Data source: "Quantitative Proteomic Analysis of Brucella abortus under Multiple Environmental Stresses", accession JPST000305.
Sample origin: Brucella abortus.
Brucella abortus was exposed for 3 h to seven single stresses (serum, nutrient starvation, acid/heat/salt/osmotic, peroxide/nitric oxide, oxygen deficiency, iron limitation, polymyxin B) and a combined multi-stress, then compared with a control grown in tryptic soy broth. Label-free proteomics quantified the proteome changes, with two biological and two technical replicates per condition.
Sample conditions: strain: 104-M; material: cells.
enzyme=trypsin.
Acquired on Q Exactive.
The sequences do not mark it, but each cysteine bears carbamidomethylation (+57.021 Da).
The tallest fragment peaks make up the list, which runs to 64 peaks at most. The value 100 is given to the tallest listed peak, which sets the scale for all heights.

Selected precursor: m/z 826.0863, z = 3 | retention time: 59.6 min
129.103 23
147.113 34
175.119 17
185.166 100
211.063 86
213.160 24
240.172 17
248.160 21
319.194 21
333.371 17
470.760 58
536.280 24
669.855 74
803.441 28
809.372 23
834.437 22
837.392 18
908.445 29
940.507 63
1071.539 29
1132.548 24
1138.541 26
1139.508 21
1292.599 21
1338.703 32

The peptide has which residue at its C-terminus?
That is lysine (K).

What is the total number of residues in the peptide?
23 residues long.

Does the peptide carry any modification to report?
The answer is no.

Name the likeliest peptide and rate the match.
IVEDSGHAVTEPGIMHELIEATK (confidence 0.99)

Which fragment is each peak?
y1-H2O: 129.103
y1: 147.113
a2: 185.166
b2: 213.160
y2: 248.160
y3: 319.194
y8^2+: 470.760
y9^2+: 536.280
y12^2+: 669.855
y7: 803.441
b8: 809.372
y15^2+: 834.437
b16^2+: 837.392
b9: 908.445
y8: 940.507
y9: 1071.539
y21^2+: 1132.548
b11: 1138.541
b13: 1292.599
y12: 1338.703

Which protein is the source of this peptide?
Proline iminopeptidase (pip, Q57F44), residues 290 to 312.

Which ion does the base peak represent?
That peak, m/z 185.166, is a2: the first 2 residues (IV), charge 1+, minus CO.

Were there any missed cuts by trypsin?
No missed sites.